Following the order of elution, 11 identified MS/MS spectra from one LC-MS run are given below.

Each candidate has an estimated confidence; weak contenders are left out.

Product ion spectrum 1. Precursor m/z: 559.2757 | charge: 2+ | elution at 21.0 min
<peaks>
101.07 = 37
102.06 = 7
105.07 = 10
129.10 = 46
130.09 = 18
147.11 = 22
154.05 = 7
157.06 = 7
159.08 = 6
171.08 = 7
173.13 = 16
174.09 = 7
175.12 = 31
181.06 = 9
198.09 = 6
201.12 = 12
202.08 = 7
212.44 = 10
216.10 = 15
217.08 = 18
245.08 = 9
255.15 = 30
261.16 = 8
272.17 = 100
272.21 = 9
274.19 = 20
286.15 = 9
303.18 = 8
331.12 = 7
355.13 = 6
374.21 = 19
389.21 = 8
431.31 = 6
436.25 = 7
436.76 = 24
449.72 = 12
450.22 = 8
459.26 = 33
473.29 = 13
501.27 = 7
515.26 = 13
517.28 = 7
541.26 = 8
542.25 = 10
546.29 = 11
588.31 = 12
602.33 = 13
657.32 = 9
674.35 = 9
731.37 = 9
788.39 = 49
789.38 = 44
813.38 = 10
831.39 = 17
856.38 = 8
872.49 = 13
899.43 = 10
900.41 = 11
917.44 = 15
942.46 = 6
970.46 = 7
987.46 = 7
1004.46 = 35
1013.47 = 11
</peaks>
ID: ISQDQSPTNK
Match probability: 99%
Competing matches: -
Mods: none
Identified fragments: {"101.07": "imm. Q", "129.10": "y1-H2O", "130.09": "y1-NH3", "147.11": "y1", "173.13": "a2", "201.12": "b2", "261.16": "y2", "331.12": "SQD internal", "450.22": "y8-H2O++", "459.26": "y4", "546.29": "y5", "657.32": "y6-NH3", "674.35": "y6", "789.38": "y7", "899.43": "y8-H2O", "900.41": "y8-NH3", "917.44": "y8", "987.46": "y9-NH3", "1004.46": "y9"}
Likely also present: NSQGEEVAQR, 2+, precursor 559.26. Ions: y1 175.12, b2 202.08, y2 303.18, y3 374.21, y4 473.29, y5 602.33, y6 731.37, y7 788.39

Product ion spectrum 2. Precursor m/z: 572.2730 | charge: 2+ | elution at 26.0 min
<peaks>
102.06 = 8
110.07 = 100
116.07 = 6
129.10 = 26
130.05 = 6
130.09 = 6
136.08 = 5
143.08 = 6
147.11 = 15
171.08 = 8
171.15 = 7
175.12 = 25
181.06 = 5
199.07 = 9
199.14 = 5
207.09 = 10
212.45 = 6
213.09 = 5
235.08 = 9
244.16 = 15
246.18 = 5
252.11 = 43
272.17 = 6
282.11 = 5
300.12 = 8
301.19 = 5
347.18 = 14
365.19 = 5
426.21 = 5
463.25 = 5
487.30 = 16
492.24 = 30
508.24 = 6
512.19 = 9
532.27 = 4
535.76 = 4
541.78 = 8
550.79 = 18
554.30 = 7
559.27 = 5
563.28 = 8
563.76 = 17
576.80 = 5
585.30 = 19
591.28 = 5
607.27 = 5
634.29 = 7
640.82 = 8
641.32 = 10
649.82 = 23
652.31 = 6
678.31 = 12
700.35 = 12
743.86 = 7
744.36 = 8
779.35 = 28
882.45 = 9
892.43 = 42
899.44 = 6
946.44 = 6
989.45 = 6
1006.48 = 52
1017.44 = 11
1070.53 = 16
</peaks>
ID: HNLTADTSER
Match probability: 99%
Competing matches: -
Mods: none
Identified fragments: {"102.06": "imm. E", "110.07": "imm. H", "175.12": "y1", "235.08": "b2-NH3", "252.11": "b2", "347.18": "b3-H2O", "365.19": "b3", "492.24": "y4", "563.76": "precursor-NH3++", "607.27": "y5", "634.29": "b6-H2O", "652.31": "b6", "678.31": "y6", "779.35": "y7", "892.43": "y8", "989.45": "y9-NH3", "1006.48": "y9"}

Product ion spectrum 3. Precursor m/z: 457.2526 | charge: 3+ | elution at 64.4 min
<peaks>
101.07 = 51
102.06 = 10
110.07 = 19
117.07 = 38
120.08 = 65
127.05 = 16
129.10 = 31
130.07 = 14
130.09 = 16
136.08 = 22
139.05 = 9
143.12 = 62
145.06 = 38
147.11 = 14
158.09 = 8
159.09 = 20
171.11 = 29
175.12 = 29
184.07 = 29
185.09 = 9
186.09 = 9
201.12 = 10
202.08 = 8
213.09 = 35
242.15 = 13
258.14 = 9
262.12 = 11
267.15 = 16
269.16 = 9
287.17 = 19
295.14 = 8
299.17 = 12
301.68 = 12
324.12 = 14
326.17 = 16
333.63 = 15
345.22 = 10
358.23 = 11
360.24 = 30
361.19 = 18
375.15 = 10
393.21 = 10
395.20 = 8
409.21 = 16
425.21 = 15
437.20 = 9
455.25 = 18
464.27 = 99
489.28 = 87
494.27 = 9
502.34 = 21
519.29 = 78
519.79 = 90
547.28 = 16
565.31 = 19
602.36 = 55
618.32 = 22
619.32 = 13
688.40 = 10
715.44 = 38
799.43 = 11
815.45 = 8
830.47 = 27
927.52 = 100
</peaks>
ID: GSGLQPDLIEGRK
Match probability: 99%
Competing matches: -
Mods: none
Identified fragments: {"101.07": "imm. Q", "102.06": "imm. E", "117.07": "a2", "127.05": "b2-H2O", "129.10": "y1-H2O", "130.09": "y1-NH3", "143.12": "GL-CO internal", "145.06": "b2", "147.11": "y1", "171.11": "GL internal", "184.07": "b3-H2O", "185.09": "PD-CO internal", "202.08": "b3", "213.09": "PD internal", "242.15": "LQ internal", "258.14": "SGL internal", "299.17": "GLQ internal", "301.68": "y5++", "326.17": "PDL internal", "358.23": "y6++", "360.24": "y3", "425.21": "b5-H2O", "464.27": "y8++", "489.28": "y4", "519.29": "y9-H2O++", "519.79": "y9-NH3++", "602.36": "y5", "715.44": "y6", "830.47": "y7", "927.52": "y8"}

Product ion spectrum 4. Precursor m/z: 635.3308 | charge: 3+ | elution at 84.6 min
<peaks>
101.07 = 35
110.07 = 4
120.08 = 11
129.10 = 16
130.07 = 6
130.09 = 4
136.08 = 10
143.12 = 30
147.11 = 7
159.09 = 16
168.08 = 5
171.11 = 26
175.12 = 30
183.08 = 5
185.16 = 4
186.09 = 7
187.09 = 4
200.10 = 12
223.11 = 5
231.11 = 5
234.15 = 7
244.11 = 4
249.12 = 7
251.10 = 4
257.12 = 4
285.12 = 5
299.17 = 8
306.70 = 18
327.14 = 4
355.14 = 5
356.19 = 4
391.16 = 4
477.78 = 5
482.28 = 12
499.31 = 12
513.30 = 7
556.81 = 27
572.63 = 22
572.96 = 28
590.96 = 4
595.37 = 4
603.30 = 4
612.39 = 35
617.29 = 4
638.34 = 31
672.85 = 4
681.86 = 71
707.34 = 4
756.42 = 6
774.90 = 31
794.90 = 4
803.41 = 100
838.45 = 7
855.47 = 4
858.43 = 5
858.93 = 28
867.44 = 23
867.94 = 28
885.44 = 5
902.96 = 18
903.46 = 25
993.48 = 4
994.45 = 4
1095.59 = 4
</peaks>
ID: VAQGWSYSAVQDIPARR
Match probability: 99%
Competing matches: -
Mods: none
Identified fragments: {"101.07": "imm. Q", "136.08": "imm. Y", "143.12": "a2", "159.09": "imm. W", "171.11": "b2", "175.12": "y1", "186.09": "QG internal", "200.10": "AQ internal", "223.11": "SY-CO internal", "244.11": "GW internal", "251.10": "SY internal", "257.12": "AQG internal", "299.17": "b3", "306.70": "y5++", "356.19": "b4", "477.78": "y8++", "482.28": "y4-NH3", "499.31": "y4", "513.30": "y9++", "556.81": "y10++", "612.39": "y5", "638.34": "y11++", "672.85": "y12-H2O++", "681.86": "y12++", "774.90": "y13++", "794.90": "y14-NH3++", "803.41": "y14++", "838.45": "y7-NH3", "855.47": "y7", "858.43": "y15-H2O++", "858.93": "y15-NH3++", "867.44": "y15++", "867.94": "y15++ M+1", "902.96": "y16++", "903.46": "y16++ M+1", "1095.59": "y10-NH3"}

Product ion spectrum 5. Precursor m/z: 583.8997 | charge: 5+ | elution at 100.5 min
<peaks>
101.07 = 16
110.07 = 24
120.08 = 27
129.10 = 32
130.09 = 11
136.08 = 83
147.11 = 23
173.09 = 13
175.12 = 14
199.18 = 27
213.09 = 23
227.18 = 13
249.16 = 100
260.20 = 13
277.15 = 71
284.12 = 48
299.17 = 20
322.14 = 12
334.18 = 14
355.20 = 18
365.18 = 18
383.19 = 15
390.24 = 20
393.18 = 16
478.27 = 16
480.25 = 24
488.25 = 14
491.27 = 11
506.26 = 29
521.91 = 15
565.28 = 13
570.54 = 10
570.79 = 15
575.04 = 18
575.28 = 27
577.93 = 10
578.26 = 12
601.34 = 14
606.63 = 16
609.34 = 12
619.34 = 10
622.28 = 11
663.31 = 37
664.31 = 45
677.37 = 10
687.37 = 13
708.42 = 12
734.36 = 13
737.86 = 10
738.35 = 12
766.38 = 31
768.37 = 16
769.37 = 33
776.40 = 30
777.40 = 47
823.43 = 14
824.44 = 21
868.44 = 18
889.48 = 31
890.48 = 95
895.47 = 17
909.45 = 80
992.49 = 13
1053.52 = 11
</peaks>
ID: ATGYILPPDAVPFVHAHHSSDVQSELK
Match probability: 90%
Competing matches: -
Mods: none
Identified fragments: {"101.07": "imm. Q", "110.07": "imm. H", "120.08": "imm. F", "129.10": "y1-H2O", "130.09": "y1-NH3", "136.08": "imm. Y", "147.11": "y1", "173.09": "b2", "260.20": "y2", "284.12": "PDA internal", "322.14": "TGY internal", "334.18": "GYI internal", "365.18": "a4", "383.19": "PDAV internal", "390.24": "YIL internal", "393.18": "b4", "478.27": "a5", "480.25": "PPDAV internal", "488.25": "b5-H2O", "506.26": "b5", "565.28": "y10++", "601.34": "b6-H2O", "606.63": "y16+++", "619.34": "b6", "737.86": "y13++", "738.35": "y13++ M+1", "766.38": "y21+++", "909.45": "y16++", "992.49": "y9"}

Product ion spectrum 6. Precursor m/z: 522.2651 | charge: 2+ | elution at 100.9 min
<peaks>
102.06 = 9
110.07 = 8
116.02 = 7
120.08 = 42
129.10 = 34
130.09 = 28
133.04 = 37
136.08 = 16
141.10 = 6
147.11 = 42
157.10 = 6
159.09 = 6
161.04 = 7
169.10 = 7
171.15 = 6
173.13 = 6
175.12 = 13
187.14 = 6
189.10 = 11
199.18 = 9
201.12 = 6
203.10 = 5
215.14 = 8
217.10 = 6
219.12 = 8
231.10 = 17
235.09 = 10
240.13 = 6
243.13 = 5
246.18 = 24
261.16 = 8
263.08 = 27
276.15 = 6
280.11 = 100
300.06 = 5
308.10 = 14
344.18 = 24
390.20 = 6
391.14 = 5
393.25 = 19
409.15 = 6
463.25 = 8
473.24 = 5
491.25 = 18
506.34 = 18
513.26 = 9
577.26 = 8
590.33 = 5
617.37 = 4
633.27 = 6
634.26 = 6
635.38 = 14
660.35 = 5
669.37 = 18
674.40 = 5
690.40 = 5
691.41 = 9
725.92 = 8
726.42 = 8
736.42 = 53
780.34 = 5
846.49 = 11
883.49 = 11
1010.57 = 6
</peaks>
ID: C(+57.02)FTELFVK
Match probability: 99%
Competing matches: -
Mods: carbamidomethylation on C1
Identified fragments: {"102.06": "imm. E", "120.08": "imm. F", "129.10": "y1-H2O", "130.09": "y1-NH3", "133.04": "a1", "147.11": "y1", "203.10": "TE-CO internal", "215.14": "EL-CO internal", "231.10": "TE internal", "243.13": "EL internal", "246.18": "y2", "261.16": "LF internal", "280.11": "a2", "308.10": "b2", "344.18": "TEL internal", "390.20": "ELF internal", "391.14": "b3-H2O", "393.25": "y3", "409.15": "b3", "491.25": "FTEL internal", "506.34": "y4", "513.26": "precursor-H2O++", "617.37": "y5-H2O", "633.27": "b5-H2O", "635.38": "y5", "736.42": "y6", "780.34": "b6-H2O", "883.49": "y7"}

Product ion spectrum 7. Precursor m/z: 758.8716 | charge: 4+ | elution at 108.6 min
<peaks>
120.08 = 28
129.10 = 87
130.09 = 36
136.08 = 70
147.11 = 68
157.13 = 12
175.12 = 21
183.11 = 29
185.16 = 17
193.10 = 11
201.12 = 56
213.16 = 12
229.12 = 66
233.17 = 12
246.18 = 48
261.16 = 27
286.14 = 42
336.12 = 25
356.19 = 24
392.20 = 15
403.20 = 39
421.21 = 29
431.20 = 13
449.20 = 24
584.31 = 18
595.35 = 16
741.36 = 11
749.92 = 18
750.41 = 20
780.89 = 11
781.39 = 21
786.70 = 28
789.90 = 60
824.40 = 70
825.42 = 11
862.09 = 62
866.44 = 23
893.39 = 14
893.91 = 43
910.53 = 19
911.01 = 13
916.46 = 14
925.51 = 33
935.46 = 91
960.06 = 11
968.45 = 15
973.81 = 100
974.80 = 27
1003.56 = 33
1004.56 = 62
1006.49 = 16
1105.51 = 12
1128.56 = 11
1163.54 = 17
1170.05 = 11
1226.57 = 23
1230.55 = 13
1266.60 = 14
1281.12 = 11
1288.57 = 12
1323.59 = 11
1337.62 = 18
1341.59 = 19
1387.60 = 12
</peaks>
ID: IDGYIISYREEDQPADRWTEYSVVK
Match probability: 90%
Competing matches: -
Mods: none
Identified fragments: {"129.10": "y1-H2O", "130.09": "y1-NH3", "136.08": "imm. Y", "147.11": "y1", "201.12": "a2", "229.12": "b2", "246.18": "y2", "286.14": "b3", "336.12": "DGY internal", "421.21": "a4", "431.20": "b4-H2O", "449.20": "b4", "584.31": "y9++", "595.35": "y5", "780.89": "y13-H2O++", "781.39": "y13-NH3++", "786.70": "y19+++", "789.90": "y13++", "824.40": "y20+++", "862.09": "y21+++", "935.46": "y23+++"}

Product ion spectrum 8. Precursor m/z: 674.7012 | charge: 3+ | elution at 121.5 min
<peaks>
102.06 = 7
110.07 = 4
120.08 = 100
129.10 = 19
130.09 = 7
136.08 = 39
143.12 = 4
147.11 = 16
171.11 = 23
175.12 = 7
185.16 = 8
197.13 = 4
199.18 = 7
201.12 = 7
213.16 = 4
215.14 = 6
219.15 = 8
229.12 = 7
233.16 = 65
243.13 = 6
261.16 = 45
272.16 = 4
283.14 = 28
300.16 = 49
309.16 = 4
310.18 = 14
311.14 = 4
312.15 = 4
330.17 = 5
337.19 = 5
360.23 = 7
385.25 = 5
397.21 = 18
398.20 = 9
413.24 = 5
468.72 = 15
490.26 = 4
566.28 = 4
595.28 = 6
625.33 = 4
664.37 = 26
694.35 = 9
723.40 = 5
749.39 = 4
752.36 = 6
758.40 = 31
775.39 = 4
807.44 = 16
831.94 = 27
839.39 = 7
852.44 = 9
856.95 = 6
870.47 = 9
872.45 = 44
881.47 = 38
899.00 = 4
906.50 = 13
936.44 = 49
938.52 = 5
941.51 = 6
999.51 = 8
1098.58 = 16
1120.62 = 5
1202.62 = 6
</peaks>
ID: FLVFPRPVC(+57.02)LEPGISYK
Match probability: 99%
Competing matches: -
Mods: carbamidomethylation on C9
Identified fragments: {"102.06": "imm. E", "120.08": "imm. F", "129.10": "y1-H2O", "130.09": "y1-NH3", "136.08": "imm. Y", "147.11": "y1", "185.16": "LV-CO internal", "197.13": "PV internal", "201.12": "IS internal", "213.16": "LV internal", "215.14": "LE-CO internal", "233.16": "a2", "243.13": "LE internal", "261.16": "b2", "310.18": "y2", "360.23": "b3", "397.21": "y3", "664.37": "y6", "723.40": "PRPVC(+57.02)L internal", "758.40": "y13++", "831.94": "y14++", "881.47": "y15++", "906.50": "y8"}
Likely also present: LGELPSWIMM(+15.99)R, 2+, precursor 674.84. Ions: b2 171.11, y1 175.12, b3 300.16, b4 413.24, y4 566.28, y5 752.36, y6 839.39, y7 936.44

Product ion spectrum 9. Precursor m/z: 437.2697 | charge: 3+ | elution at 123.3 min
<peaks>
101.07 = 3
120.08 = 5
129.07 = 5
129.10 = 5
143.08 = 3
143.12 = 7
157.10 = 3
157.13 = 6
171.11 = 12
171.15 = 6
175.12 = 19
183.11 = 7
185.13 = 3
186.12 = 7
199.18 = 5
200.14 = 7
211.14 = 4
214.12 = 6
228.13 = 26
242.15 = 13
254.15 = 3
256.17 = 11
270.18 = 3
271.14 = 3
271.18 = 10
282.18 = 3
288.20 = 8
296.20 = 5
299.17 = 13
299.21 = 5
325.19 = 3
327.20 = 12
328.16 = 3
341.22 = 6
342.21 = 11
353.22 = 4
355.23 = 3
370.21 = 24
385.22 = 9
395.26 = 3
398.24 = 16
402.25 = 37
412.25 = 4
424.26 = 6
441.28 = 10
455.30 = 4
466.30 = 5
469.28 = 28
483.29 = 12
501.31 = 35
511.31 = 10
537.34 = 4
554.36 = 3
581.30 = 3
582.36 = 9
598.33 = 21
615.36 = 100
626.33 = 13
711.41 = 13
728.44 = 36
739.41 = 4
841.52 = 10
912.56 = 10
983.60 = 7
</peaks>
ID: AGVVAALLNVNLR
Match probability: 99%
Competing matches: -
Mods: none
Identified fragments: {"101.07": "a2", "129.07": "b2", "129.10": "GV-CO internal", "143.08": "AA internal", "143.12": "VA-CO internal", "157.10": "GV internal", "157.13": "AL-CO internal", "171.11": "VA internal", "175.12": "y1", "185.13": "AL internal", "186.12": "NV-CO internal", "200.14": "a3", "214.12": "NV internal", "228.13": "b3", "242.15": "VAA internal", "256.17": "GVV internal", "270.18": "VVA internal", "271.18": "y2-NH3", "288.20": "y2", "299.21": "a4", "327.20": "b4", "328.16": "NVN internal", "341.22": "LLN internal", "355.23": "VAAL internal", "385.22": "y3-NH3", "398.24": "b5", "402.25": "y3", "412.25": "ALLN internal", "441.28": "a6", "469.28": "b6", "501.31": "y4", "554.36": "a7", "582.36": "b7", "598.33": "y5-NH3", "615.36": "y5", "711.41": "y6-NH3", "728.44": "y6", "841.52": "y7", "912.56": "y8", "983.60": "y9"}

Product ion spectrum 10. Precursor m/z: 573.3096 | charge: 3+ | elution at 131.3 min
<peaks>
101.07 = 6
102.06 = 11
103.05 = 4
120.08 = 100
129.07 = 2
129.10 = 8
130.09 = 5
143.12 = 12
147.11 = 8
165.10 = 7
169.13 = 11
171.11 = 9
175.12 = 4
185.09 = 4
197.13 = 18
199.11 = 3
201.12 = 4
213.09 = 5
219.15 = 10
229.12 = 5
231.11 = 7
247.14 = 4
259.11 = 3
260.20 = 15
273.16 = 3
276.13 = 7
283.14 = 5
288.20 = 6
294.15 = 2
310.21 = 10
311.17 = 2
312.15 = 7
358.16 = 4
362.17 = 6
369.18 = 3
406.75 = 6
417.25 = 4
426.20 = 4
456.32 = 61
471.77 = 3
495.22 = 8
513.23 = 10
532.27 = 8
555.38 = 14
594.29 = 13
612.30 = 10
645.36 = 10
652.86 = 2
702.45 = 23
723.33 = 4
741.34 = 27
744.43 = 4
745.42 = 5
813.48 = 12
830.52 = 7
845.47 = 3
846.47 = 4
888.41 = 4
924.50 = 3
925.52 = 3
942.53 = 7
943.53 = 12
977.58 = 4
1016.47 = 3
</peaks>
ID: DPVGGSVEFQFVPVLK
Match probability: 99%
Competing matches: -
Mods: none
Identified fragments: {"101.07": "imm. Q", "102.06": "imm. E", "120.08": "imm. F", "129.10": "y1-H2O", "130.09": "y1-NH3", "147.11": "y1", "169.13": "PV-CO internal", "185.09": "a2", "197.13": "PV internal", "201.12": "VE-CO internal", "213.09": "b2", "219.15": "FV-CO internal", "229.12": "VE internal", "247.14": "FV internal", "260.20": "y2", "276.13": "FQ internal", "294.15": "b3-H2O", "310.21": "PVL internal", "311.17": "PVGG internal", "312.15": "b3", "369.18": "b4", "426.20": "b5", "456.32": "y4", "495.22": "b6-H2O", "513.23": "b6", "555.38": "y5", "594.29": "b7-H2O", "612.30": "b7", "702.45": "y6", "723.33": "b8-H2O", "741.34": "b8", "813.48": "y7-NH3", "830.52": "y7", "888.41": "b9", "977.58": "y8", "1016.47": "b10"}

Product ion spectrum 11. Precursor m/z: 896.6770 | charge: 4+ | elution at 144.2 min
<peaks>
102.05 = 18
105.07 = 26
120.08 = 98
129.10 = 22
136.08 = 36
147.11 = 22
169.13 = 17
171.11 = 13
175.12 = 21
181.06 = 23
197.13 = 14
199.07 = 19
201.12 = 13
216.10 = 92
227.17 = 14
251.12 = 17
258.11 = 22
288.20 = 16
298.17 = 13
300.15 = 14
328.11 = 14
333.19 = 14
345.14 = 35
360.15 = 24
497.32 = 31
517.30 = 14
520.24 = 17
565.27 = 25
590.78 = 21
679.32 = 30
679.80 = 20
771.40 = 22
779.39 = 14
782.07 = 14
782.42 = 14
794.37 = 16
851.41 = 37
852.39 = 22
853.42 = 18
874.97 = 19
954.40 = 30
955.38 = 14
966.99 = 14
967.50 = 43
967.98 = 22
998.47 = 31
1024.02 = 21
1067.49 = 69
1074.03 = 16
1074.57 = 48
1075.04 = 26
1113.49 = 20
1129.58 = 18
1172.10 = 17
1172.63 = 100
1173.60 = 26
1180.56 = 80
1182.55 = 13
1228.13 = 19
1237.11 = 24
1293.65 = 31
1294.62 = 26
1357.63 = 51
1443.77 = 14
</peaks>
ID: AMEDAHLDAILILGEAFASEEPFDFGTQSTTEK
Match probability: 90%
Competing matches: -
Mods: none
Identified fragments: {"102.05": "imm. E", "120.08": "imm. F", "129.10": "y1-H2O", "147.11": "y1", "565.27": "y5", "590.78": "b11++", "679.32": "y12++", "851.41": "y8", "954.40": "b9", "998.47": "y9", "1067.49": "b10", "1113.49": "y10", "1180.56": "b11", "1293.65": "b12", "1357.63": "y12"}

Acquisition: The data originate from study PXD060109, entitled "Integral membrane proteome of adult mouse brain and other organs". Organism of origin: Mus musculus. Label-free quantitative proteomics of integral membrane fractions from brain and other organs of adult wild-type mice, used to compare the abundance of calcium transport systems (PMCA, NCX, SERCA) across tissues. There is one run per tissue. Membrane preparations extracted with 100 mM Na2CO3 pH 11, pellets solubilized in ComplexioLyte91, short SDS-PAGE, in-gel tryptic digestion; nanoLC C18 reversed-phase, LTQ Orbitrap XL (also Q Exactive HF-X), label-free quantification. Sample conditions: genotype: wild type; material: skeletal muscle; extract: integral membrane fraction (carbonate-extracted); time: adult. The sample was digested using trypsin.